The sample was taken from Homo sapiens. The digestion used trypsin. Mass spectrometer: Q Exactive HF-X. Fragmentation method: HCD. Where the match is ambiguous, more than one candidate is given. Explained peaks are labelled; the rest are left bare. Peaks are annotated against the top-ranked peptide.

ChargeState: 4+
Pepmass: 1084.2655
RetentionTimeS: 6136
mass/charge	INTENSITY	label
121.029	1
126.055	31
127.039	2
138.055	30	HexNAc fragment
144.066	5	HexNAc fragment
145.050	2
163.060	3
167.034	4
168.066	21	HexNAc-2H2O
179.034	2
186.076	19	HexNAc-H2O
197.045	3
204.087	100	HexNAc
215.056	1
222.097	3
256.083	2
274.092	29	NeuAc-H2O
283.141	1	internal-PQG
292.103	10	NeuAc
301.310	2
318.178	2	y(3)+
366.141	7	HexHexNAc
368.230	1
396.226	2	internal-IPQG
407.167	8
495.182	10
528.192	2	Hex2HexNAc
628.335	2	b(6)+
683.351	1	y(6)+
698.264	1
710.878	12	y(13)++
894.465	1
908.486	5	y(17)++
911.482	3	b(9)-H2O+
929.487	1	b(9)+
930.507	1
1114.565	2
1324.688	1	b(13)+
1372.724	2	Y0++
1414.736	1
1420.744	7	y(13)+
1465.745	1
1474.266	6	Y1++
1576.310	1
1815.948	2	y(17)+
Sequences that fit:
* IADTN[+1589.5714]ITSIPQGLPPSLTELHLDGNK, 0.90
Modifications: an N-glycan of composition HexNAc4Hex3NeuAc1 on N5 | Theoretical neutral mass: 4333.0106 Da | Mass error: +5.1 ppm | Explained intensity: 76% | Protein match: Decorin (DCN, P07585) | Position in protein: 207-232 | Species: Homo sapiens | Residues whose order the peaks leave open: I1-I6, T7-I9, P10-L13, P14-L20, H21-D23, G24-K26